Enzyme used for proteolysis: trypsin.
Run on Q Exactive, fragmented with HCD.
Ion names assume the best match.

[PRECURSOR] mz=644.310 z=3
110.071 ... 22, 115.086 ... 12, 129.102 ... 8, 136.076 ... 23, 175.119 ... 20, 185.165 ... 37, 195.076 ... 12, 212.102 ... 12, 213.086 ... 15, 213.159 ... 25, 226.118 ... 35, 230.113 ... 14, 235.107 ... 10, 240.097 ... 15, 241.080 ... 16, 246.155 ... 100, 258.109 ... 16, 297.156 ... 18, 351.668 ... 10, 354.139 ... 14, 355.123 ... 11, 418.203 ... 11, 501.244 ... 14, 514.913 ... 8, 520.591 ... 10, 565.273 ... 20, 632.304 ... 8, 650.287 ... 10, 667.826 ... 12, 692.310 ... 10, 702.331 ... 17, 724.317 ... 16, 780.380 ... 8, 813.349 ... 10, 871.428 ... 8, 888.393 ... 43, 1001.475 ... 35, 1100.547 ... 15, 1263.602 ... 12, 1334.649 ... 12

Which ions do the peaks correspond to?
y1	175.119
y2	246.155
y4	418.203
y5	565.273
y6	702.331
y6 2+	351.668
y8	888.393
y9	1001.475
y9 2+	501.244
y11	1263.602
y11 2+	632.304
y12	1334.649
y12 2+	667.826
y14 2+	780.380
y14 3+	520.591
b2	258.109
b10	1100.547
b2-H2O	240.097
b2-NH3	241.080
b3-H2O	354.139
b3-NH3	355.123
b6-H2O	650.287
b7-H2O	813.349
a2	230.113
internal VL-CO	185.165
internal NP	212.102
internal VL	213.159
internal PQ	226.118
internal AY	235.107
internal PQA	297.156
Imm-H	110.071
Imm-Y	136.076

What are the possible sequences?
QENPQAYVLGEHFGDAR
Reliability: confident, 99%
Also possible: none close